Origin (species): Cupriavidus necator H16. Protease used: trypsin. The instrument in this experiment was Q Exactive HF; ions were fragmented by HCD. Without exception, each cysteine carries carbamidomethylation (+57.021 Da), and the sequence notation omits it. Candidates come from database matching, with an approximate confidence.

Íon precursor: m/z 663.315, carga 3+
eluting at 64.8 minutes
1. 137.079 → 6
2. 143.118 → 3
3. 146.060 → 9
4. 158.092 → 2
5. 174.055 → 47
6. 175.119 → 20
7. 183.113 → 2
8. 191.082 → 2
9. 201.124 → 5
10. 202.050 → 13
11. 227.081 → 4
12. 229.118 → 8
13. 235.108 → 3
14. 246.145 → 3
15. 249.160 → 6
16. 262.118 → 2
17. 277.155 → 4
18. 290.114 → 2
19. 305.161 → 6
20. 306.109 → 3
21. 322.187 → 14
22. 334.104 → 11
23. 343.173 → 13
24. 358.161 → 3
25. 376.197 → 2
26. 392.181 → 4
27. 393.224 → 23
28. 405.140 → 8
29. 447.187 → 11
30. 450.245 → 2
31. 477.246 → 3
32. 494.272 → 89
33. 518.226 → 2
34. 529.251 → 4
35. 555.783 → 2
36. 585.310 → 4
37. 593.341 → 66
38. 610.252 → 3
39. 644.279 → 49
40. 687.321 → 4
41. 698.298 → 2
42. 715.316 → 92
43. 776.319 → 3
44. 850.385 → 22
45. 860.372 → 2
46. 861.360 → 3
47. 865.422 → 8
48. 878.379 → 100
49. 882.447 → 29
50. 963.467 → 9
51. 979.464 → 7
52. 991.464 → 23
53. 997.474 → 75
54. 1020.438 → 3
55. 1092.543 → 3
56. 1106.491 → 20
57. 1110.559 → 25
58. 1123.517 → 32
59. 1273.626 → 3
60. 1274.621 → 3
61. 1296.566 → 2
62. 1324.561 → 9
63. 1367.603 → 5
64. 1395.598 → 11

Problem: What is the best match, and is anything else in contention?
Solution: RADWDAYLDW(+31.99)AVTAFR
Confidence: very likely, 90%

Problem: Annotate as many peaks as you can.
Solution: y1 (175.119) | y2 (322.187) | y3 (393.224) | y4 (494.272) | y5 (593.341) | y7 (882.447) | y8 (997.474) | y9 (1110.559) | y9^2+ (555.783) | y10 (1273.626) | b3 (343.173) | b4 (529.251) | b5 (644.279) | b6 (715.316) | b6^2+ (358.161) | b7 (878.379) | b8 (991.464) | b9 (1106.491) | b10 (1324.561) | b11 (1395.598) | b11^2+ (698.298) | y1-NH3 (158.092) | y2-NH3 (305.161) | y3-NH3 (376.197) | y4-NH3 (477.246) | y7-NH3 (865.422) | y8-H2O (979.464) | y9-H2O (1092.543) | b7-H2O (860.372) | b7-NH3 (861.360) | a6 (687.321) | a7 (850.385) | a8 (963.467) | a10 (1296.566) | a11 (1367.603) | internal VT-H2O (183.113) | internal VT (201.124) | internal LD (229.118) | internal AY (235.108) | internal YL-CO (249.160) | internal W(+31.99)A-CO (262.118) | internal YL (277.155) | internal W(+31.99)A (290.114) | internal DW(+31.99)-CO (306.109) | internal DW(+31.99) (334.104) | internal YLD (392.181) | internal DW(+31.99)A (405.140) | internal LDW(+31.99) (447.187) | internal LDW(+31.99)A (518.226) | internal YLDW(+31.99) (610.252) | y10 iso1 (1274.621)

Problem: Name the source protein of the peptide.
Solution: 5-methyltetrahydropteroyltriglutamate--homocysteine methyltransferase (metE, Q0K0V6), residues 612 to 627.

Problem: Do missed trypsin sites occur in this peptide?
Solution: Missed after R1; count 1.

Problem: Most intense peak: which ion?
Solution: m/z 878.379 is due to b7, that is, the first 7 residues (RADWDAY), charge 1+.